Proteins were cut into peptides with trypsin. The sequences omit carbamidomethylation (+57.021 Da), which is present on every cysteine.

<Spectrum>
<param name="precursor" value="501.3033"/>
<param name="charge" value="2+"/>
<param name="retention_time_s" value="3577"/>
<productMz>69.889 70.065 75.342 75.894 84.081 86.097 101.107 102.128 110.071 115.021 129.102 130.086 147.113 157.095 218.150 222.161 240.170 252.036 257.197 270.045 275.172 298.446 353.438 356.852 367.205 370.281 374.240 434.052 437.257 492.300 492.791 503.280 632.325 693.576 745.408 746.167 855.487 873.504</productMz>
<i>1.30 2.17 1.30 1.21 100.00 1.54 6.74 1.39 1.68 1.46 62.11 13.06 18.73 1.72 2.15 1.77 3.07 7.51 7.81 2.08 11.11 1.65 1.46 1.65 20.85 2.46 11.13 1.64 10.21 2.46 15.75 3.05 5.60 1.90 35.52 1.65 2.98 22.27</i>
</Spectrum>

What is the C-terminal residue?
Lysine, written K.

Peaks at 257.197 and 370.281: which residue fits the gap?
Subtraction gives 113.084, which matches the residue mass of leucine or isoleucine (L/I) (113.084).

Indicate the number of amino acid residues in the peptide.
A total of 9 residues.

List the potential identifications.
KKLEEVGAK, 99%

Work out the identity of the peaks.
84.081 Imm-K-NH3
86.097 Imm-L/I
101.107 a(1)
129.102 y(1)-H2O
130.086 y(1)-NH3
147.113 y(1)
157.095 internal VG
218.150 y(2)
240.170 b(2)-NH3
257.197 b(2)
275.172 y(3)
370.281 b(3)
374.240 y(4)
437.257 y(8)++
492.300 prec-H2O++
492.791 prec-NH3++
503.280 y(5)
632.325 y(6)
745.408 y(7)
855.487 b(8)
873.504 y(8)

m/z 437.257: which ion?
Peak at m/z 437.257, assigned y(8)++: the last 8 residues (KLEEVGAK), charge 2+.

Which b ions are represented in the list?
b2, b3 and b8.